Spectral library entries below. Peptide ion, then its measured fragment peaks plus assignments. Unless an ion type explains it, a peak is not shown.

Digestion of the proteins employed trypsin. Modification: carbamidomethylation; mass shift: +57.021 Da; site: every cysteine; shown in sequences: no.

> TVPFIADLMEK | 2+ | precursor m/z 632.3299
• 407.1892;3 "y3"
• 429.2453;3 "PFIA internal"
• 544.2759;6 "PFIAD internal"
• 581.8094;3 "y10++"
• 706.3406;8 "y6"
• 819.4236;29 "y7"
• 966.4999;2 "y8"
• 1063.5400;100 "y9"
How sure: 99%

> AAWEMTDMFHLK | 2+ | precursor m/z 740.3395
• 260.1897;16 "y2"
• 329.1552;21 "b3"
• 397.2491;23 "y3"
• 430.2047;10 "a4"
• 458.1996;60 "b4"
• 477.1568;8 "EMTD internal"
• 544.3209;41 "y4"
• 567.7562;5 "y9-NH3++"
• 576.2588;20 "y9++"
• 589.2326;10 "b5"
• 660.2902;8 "y10-H2O++"
• 675.3578;26 "y5"
• 690.2858;8 "b6"
• 731.8315;12 "precursor-NH3++"
• 790.3838;11 "y6"
• 891.4377;72 "y7"
• 1022.4714;27 "y8"
• 1133.5216;5 "y9-H2O"
• 1134.5211;6 "y9-H2O isotope"
• 1151.5237;20 "y9"
• 1320.5632;77 "y10-NH3"
• 1337.5986;100 "y10"
• 1408.6208;39 "y11"
• 1479.6694;100 "precursor"
How sure: 99%